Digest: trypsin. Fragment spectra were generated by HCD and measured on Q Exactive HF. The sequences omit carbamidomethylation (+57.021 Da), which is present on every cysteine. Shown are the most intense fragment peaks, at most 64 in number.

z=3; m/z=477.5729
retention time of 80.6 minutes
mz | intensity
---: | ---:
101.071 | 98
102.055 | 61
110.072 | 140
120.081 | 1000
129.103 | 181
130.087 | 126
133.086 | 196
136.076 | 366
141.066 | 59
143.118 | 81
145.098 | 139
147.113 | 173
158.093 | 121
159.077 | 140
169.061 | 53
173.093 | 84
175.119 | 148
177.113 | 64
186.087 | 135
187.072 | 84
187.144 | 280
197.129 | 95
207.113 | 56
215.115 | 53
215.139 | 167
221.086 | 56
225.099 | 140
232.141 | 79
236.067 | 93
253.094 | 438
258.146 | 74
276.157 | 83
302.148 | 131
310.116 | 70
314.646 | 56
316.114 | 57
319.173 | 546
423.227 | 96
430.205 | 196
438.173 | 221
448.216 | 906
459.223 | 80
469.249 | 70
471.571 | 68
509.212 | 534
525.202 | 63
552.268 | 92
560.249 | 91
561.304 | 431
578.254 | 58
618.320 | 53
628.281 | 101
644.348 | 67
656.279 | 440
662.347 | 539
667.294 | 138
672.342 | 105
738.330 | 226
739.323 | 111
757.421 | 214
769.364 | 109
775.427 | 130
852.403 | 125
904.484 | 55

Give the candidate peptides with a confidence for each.
DHGQAFLTLESGR (almost certain, 99%)

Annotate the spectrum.
101.071: imm. Q
102.055: imm. E
110.072: imm. H
120.081: imm. F
158.093: y1-NH3
175.119: y1
186.087: int. GQ
187.144: int. LT-CO
197.129: int. LT-H2O
215.115: y2-NH3
215.139: int. LT
225.099: a2
232.141: y2
253.094: b2
302.148: y3-NH3
310.116: b3
319.173: y3
430.205: y4-H2O
438.173: b4
448.216: y4
471.571: precursor-H2O+++
509.212: b5
561.304: y5
628.281: a6
656.279: b6
662.347: y6
757.421: y7-H2O
769.364: b7
775.427: y7
852.403: b8-H2O
904.484: y8-H2O
Likely also present: TAYGQGLADEFEK/3 at m/z 476.89, with y1 147.113, b2 173.093, y2 276.157, y3 423.227, y4 552.268, b6 578.254, y5 667.294, y6 738.330